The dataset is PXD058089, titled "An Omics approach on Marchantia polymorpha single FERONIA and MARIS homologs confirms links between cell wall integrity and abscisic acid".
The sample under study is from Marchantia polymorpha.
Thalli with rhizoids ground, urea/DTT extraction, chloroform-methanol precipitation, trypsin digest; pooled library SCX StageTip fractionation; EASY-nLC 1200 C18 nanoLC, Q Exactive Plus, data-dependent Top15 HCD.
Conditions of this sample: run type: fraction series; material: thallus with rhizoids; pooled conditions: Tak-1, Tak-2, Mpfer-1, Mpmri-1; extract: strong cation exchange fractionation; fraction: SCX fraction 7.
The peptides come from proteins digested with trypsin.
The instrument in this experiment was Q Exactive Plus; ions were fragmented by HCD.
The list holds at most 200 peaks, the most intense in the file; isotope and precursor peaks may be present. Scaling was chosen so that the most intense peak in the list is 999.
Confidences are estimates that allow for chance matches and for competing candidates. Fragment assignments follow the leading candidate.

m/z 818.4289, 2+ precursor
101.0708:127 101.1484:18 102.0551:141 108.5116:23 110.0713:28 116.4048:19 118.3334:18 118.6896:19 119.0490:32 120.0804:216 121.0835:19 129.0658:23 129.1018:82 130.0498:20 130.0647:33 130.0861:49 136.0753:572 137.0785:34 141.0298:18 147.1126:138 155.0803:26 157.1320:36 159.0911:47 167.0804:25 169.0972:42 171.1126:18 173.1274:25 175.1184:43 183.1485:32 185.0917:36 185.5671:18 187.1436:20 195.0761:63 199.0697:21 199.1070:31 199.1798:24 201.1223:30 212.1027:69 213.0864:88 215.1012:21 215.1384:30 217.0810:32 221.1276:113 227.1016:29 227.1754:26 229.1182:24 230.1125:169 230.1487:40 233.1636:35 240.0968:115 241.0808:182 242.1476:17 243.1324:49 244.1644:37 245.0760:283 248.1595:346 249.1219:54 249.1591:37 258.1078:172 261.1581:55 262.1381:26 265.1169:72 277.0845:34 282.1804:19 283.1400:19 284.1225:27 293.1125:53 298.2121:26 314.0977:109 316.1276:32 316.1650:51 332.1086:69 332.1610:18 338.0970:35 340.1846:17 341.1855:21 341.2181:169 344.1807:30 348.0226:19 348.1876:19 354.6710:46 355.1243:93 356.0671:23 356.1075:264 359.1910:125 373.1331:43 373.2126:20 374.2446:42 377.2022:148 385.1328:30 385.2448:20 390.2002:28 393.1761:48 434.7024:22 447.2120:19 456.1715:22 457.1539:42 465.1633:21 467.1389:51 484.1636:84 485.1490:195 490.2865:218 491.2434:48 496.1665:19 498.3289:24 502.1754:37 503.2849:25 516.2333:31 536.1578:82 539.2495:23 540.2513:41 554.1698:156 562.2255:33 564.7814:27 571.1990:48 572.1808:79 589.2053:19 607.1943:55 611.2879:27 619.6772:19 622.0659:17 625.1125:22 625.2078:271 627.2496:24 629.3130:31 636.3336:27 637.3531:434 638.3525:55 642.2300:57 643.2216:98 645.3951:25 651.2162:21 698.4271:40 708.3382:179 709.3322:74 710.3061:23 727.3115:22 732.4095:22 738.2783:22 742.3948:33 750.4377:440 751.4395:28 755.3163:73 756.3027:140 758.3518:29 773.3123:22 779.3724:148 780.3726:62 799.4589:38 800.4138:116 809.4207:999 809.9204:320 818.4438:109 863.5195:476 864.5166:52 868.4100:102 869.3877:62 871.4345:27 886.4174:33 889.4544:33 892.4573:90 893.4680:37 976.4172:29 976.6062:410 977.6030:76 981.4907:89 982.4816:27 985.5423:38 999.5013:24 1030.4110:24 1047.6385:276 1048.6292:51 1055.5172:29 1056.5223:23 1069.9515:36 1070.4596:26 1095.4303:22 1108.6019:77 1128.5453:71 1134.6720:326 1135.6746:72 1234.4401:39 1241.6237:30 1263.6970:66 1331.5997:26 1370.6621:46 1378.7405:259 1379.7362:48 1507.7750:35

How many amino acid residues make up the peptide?
Number of residues: 14.

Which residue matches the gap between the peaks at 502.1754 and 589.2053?
The distance between the peaks is 87.0299, which fits the residue mass of serine (S), 87.0320.

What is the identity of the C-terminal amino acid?
K, lysine.

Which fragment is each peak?
809.4207: precursor-H2O²⁺, 863.5195: y7, 750.4377: y6, 637.3531: y5, 976.6062: y8, 248.1595: y2, 1134.6720: y10, 809.9204: precursor-H2O²⁺+i, 245.0760: internal ED, 1047.6385: y9, 356.1075: b3-NH3, 1378.7405: y12, 490.2865: y4, 120.0804: immonium F, 485.1490: b4-NH3, 241.0808: b2-NH3, 258.1078: b2, 230.1125: a2, 377.2022: y3, 102.0551: immonium E, 756.3027: b7-NH3, 147.1126: y1, 101.0708: a1, 359.1910: y3-H2O, 240.0968: b2-H2O, 314.0977: internal DES-H2O, 868.4100: b8-H2O, 643.2216: b6-NH3, 355.1243: b3-H2O, 981.4907: b9-H2O, 484.1636: b4-H2O, 129.1018: y1-H2O, 572.1808: b5-NH3, 977.6030: y8+i, 755.3163: b7-H2O, 1135.6746: y10+i, 1128.5453: b10-H2O, 332.1086: internal DES, 869.3877: b8-NH3, 642.2300: b6-H2O, 638.3525: y5+i, 261.1581: internal LF, 864.5166: y7+i, 130.0861: y1-NH3, 243.1324: internal LE, 571.1990: b5-H2O, 1379.7362: y12+i, 373.1331: b3, 374.2446: internal LLF, 230.1487: y2-H2O, 502.1754: b4, 233.1636: internal LF-CO, 1507.7750: y13, 886.4174: b8, 217.0810: internal ES, 215.1384: internal LE-CO, 344.1807: internal LET, 751.4395: y6+i, 390.2002: internal FLE, 298.2121: internal ALL, 227.1754: internal LL, 503.2849: internal LFLE, 199.1798: internal LL-CO, 999.5013: b9, 199.0697: internal ES-H2O, 385.2448: internal SALL, 121.0835: immonium F+i, 589.2053: b5

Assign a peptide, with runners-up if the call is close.
QEDESALLLFLETK - 99%

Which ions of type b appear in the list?
b2, b3, b4, b5, b8 and b9.

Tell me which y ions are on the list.
y1, y2, y3, y4, y5, y6, y7, y8, y9, y10, y12 and y13.

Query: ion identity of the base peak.
That's precursor-H2O²⁺ at m/z 809.4207, in other words the whole peptide after loss of water.